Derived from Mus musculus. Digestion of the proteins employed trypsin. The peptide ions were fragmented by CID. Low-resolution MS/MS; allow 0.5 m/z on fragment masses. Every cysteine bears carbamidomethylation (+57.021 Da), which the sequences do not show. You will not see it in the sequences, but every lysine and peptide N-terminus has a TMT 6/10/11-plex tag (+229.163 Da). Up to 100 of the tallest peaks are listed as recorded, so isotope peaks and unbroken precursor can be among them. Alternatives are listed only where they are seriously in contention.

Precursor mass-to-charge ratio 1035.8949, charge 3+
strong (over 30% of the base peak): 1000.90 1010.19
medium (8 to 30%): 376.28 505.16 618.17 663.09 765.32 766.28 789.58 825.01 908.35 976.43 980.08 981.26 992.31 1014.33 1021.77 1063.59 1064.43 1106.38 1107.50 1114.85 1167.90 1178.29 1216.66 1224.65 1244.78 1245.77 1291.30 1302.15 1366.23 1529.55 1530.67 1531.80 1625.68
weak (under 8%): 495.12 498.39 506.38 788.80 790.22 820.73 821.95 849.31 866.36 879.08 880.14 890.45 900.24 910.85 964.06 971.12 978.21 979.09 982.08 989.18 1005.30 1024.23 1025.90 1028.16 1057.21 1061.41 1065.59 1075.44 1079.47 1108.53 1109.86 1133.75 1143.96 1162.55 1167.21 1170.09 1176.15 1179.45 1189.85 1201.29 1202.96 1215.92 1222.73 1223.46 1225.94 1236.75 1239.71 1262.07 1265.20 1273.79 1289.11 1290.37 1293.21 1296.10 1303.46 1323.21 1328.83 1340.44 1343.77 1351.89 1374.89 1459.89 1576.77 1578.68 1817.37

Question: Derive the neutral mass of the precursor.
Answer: Multiplying (m/z − 1.00728) by 3 gives a neutral mass of 3104.663 Da.

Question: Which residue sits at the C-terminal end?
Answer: K (lysine).

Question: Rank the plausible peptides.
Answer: {"SGTSTPFAQPSPAAPGMLVVTNFLEK": "99%"}

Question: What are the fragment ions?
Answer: 376.28 -> y1; 505.16 -> y2; 618.17 -> y3; 765.32 -> y4; 1079.47 -> y7; 1576.77 -> y12; 788.80 -> y12(2+); 908.35 -> y15(2+); 1000.90 -> y17(2+); 663.09 -> b5; 1106.38 -> b9; 1290.37 -> b11; 1529.55 -> b14; 1014.33 -> b19(2+); 1063.59 -> b20(2+); 1244.78 -> b23(2+); 1061.41 -> y7-H2O; 1107.50 -> b9 iso1

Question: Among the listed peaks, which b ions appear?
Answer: b5, b9, b11, b14, b19, b20 and b23.

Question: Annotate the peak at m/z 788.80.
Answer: The ion at m/z 788.80 is y12(2+), corresponding to the last 12 residues (PGMLVVTNFLEK), charge 2+.